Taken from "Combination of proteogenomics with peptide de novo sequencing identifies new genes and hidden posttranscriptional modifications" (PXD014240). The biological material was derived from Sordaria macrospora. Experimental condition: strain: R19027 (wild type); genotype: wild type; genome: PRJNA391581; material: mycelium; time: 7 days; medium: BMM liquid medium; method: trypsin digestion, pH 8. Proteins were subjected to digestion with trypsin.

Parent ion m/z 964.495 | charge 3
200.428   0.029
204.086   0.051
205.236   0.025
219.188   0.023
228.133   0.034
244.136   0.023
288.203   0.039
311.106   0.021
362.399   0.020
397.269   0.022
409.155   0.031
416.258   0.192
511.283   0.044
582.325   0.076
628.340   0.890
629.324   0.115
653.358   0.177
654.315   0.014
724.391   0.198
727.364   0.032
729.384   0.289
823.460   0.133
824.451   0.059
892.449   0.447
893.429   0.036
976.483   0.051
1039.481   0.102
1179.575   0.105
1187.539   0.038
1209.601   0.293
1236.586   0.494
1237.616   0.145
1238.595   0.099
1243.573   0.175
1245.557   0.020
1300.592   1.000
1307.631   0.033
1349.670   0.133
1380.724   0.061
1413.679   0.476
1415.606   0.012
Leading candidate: VSGGPLAAAVSNAGGLGVIGGFM[Oxidation]YTPDQLR [secure]
Modified residues: oxidation on M23 | Elemental formula: C127H203N35O40S | Theoretical neutral mass: 2890.4647 Da | Explained intensity: 85% | Cleavages seen: 15 of 29 | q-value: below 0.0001 | Taxon: Sordaria macrospora | Measured neutral mass: 2890.463 Da
Ions assigned:
200.428   0.029 (unknown)
204.086   0.051 (unknown)
205.236   0.025 (unknown)
219.188   0.023 (unknown)
228.133   0.034 (internal GGL)
244.136   0.023 (unknown)
288.203   0.039 (y2)
311.106   0.021 (internal M[Oxidation]Y)
362.399   0.020 (unknown)
397.269   0.022 (unknown)
409.155   0.031 (internal GGFM[Oxidation])
416.258   0.192 (y3)
511.283   0.044 (b6)
582.325   0.076 (b7)
628.340   0.890 (y5)
629.324   0.115 (unknown)
653.358   0.177 (b8)
654.315   0.014 (unknown)
724.391   0.198 (b9)
727.364   0.032 (unknown)
729.384   0.289 (y6)
823.460   0.133 (b10)
824.451   0.059 (unknown)
892.449   0.447 (y7)
893.429   0.036 (unknown)
976.483   0.051 (unknown)
1039.481   0.102 (y8)
1179.575   0.105 (y10-CH4SO)
1187.539   0.038 (unknown)
1209.601   0.293 (b15)
1236.586   0.494 (y11-CH4SO)
1237.616   0.145 (unknown)
1238.595   0.099 (unknown)
1243.573   0.175 (y10)
1245.557   0.020 (unknown)
1300.592   1.000 (y11)
1307.631   0.033 (unknown)
1349.670   0.133 (y12-CH4SO)
1380.724   0.061 (unknown)
1413.679   0.476 (y12)
1415.606   0.012 (unknown)